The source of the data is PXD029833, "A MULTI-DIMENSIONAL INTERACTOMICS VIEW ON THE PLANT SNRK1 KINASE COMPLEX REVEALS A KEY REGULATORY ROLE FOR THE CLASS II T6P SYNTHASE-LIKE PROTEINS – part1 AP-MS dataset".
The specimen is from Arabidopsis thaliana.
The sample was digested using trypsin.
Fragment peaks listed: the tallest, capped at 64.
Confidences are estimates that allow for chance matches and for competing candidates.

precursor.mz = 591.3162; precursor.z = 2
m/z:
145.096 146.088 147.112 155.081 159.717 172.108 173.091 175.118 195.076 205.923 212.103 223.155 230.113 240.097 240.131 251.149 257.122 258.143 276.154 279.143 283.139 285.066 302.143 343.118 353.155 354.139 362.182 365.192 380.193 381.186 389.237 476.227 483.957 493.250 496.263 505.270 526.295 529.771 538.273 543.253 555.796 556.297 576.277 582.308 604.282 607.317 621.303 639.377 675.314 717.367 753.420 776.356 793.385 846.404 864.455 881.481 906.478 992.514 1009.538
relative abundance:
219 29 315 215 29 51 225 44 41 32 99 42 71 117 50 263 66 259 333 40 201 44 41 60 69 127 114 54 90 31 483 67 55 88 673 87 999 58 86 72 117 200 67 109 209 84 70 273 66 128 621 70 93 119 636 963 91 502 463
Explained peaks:
- 147.112: y1
- 276.154: y2
- 389.237: y3
- 526.295: y4
- 639.377: y5
- 753.420: y6
- 881.481: y7
- 1009.538: y8
- 505.270: y8^2
- 555.796: y9^2
- 173.091: b2
- 543.253: b5
- 793.385: b7
- 906.478: b8
- 258.143: y2-18
- 864.455: y7-17
- 992.514: y8-17
- 496.263: y8-18^2
- 155.081: b2-18
- 283.139: b3-18
- 776.356: b7-17
- 145.096: a2
- 582.308: p-18^2
- 212.103: TQ-18 internal
- 223.155: IH-28 internal
- 230.113: TQ internal
- 251.149: IH internal
- 257.122: QQ internal
- 362.182: HLE-18 internal
- 365.192: NIH internal
- 380.193: HLE internal
- 493.250: QNIH internal
Sequences that fit:
* ATQQNIHLEK [99%]
Chemical formula: C50H84N16O17; Calculated monoisotopic mass: 1180.6200 Da; Backbone bonds with an ion: 9 of 9; From protein: Vacuolar-sorting protein BRO1 (BRO1, F4HXZ1); Protein's organism: Arabidopsis thaliana; Observed mass: 1180.618 Da